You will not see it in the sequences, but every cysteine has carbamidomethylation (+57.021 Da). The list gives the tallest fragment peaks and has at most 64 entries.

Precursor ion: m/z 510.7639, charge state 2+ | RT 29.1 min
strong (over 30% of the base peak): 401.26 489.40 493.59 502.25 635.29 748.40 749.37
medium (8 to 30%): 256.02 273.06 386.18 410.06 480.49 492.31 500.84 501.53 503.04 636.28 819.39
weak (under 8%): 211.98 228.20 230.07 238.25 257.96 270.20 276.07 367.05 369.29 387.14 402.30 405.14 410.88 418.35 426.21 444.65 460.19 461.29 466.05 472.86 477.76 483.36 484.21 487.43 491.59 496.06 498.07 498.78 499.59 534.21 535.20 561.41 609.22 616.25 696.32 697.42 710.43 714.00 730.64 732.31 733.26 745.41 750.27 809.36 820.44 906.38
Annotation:
- b2-NH3, 256.02
- b2, 273.06
- y2, 276.07
- b3, 386.18
- y3, 405.14
- parent-H2O++, 501.53
- y4, 534.21
- b5, 616.25
- y5, 635.29
- y5 13C, 636.28
- b6, 745.41
- y6, 748.40
- y6 13C, 749.37
Matches:
- TK[+43.0058]LTEEEK (confidence 0.90)
Modified residues: carbamylation on K2
Chemical formula: C42H73N11O18
Calculated mass: 1019.5135 Da
Bond coverage: 5 of 7
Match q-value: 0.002
Species: Bos taurus
Order not fixed by the main ion series: T1-K2, E7-K8

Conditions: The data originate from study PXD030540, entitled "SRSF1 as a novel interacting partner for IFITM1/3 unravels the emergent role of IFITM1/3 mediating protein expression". Sample origin: Homo sapiens. Experimental condition: strain: SiHa; material: cell lysate streptavidin pull-down eluate; time: 48 h after transfection; extract: streptavidin affinity purification; silac mix: SBP-IFITM1 pull-down vs SBP-empty vector pull-down. Protease for the digest: trypsin. Acquisition: CID on LTQ Orbitrap Elite. Fragments were measured at unit resolution, so match them within 0.5 m/z.